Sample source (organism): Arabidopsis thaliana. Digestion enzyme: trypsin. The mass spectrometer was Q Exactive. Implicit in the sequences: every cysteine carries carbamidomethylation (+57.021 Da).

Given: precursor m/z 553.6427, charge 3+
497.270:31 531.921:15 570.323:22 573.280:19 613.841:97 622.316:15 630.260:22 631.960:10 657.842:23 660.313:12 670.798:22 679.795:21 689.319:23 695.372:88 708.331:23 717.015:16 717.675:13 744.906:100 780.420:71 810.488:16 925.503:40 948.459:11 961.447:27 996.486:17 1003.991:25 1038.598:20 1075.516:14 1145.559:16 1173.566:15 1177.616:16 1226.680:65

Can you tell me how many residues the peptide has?
A total of 15 residues.

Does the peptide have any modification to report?
Modifications to report: none.

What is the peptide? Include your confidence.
{"VAVYSTIDKDALHVK": "99%"}

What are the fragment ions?
810.488,y7
925.503,y8
1038.598,y9
570.323,y10^2
1226.680,y11
613.841,y11^2
695.372,y12^2
744.906,y13^2
780.420,y14^2
1075.516,b10-NH3